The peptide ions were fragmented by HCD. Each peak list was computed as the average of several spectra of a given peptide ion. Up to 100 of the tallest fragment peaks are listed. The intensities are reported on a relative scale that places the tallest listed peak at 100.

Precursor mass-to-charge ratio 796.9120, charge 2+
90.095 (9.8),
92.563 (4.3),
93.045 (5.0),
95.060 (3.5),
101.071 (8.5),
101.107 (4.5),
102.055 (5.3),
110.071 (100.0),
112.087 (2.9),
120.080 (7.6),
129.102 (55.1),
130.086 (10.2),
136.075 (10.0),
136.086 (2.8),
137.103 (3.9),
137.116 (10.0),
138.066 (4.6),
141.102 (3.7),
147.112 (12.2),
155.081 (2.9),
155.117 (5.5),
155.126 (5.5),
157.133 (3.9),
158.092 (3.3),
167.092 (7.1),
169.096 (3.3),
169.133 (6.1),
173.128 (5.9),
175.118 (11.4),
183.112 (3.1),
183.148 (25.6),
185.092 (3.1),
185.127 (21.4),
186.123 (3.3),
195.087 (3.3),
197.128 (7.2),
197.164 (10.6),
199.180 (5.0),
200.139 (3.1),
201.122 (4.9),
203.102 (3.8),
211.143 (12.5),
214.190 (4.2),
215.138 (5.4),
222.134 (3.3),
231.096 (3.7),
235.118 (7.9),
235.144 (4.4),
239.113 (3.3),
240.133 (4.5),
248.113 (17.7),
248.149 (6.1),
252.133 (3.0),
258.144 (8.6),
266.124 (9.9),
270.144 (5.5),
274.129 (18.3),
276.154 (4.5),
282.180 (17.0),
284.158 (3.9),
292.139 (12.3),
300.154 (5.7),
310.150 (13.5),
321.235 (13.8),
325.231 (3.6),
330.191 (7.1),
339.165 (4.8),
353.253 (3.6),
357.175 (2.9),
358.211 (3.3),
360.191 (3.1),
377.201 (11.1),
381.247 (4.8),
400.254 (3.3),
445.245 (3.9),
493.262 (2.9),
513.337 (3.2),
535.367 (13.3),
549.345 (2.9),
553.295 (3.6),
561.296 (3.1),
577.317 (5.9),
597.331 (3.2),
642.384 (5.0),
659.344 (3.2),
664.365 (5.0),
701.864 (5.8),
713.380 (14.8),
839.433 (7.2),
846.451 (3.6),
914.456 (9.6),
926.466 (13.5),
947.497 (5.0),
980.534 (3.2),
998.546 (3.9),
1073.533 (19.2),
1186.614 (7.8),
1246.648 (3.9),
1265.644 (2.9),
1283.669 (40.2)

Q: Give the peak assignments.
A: [(110.07, "Imm-H"), (120.08, "Imm-F"), (155.08, "b_2-H2O"), (185.13, "y_1"), (292.14, "b_3-H2O"), (310.15, "b_3"), (358.21, "internal-PIF"), (445.25, "internal-PIFS"), (597.33, "y_5"), (701.86, "y_13-H2O++"), (839.43, "y_8"), (926.47, "y_9"), (1073.53, "y_10"), (1186.61, "y_11"), (1283.67, "y_12")]

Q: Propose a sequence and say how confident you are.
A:
* ATHPIFSGNAANNLR[Label:13C(6)15N(4)] | 0.99

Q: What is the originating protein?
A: Ribose-phosphate pyrophosphokinase (prs, P0A717), residues 248 to 262.